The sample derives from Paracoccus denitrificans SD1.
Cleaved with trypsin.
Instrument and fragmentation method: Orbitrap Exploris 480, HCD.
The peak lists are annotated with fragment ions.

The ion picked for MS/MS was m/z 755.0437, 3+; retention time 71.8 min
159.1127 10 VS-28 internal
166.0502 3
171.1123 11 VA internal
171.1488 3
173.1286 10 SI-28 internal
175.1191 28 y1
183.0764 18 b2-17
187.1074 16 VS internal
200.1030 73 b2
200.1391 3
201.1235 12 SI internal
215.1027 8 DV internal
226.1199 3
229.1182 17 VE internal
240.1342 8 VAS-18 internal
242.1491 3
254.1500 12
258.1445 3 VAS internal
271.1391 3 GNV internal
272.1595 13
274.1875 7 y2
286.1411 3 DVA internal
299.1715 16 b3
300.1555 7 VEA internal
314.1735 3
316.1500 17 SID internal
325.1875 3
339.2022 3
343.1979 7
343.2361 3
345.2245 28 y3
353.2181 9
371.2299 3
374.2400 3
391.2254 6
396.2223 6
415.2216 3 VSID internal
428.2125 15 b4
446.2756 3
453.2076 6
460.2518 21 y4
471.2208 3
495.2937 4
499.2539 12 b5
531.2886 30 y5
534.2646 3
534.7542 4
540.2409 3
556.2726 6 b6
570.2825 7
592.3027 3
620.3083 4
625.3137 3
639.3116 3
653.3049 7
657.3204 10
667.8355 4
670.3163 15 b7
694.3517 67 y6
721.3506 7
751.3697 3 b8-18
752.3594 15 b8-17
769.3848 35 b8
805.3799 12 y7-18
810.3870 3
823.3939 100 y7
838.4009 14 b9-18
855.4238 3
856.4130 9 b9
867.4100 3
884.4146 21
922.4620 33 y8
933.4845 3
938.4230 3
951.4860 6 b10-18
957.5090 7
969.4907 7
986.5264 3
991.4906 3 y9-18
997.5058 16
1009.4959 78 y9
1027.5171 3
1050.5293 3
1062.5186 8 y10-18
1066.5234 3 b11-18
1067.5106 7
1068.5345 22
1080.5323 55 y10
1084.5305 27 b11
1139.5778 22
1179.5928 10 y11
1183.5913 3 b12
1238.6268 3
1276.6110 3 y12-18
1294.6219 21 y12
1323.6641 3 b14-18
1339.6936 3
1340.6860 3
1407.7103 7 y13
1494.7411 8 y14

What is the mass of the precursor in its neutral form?
2262.109 Da. Working: subtract the proton mass 1.00728 from the m/z, then multiply by 3.

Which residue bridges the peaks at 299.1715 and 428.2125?
The step is 129.0410; glutamate (E) has residue mass 129.0426 and matches it.

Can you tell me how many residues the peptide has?
The peptide is 22 residues long.

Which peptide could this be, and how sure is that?
* AQVEAGNVSIDVASVEYADAVR, probability 0.99

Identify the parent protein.
Extracellular solute-binding protein, family 1 (Pden_2152, A1B400), residues 69 to 90.

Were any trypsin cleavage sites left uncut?
No.

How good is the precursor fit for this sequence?
With a calculated m/z of 755.0449, the error comes to -1.6 ppm.

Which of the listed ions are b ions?
b2, b3, b4, b5, b6, b7, b8, b9, b11 and b12.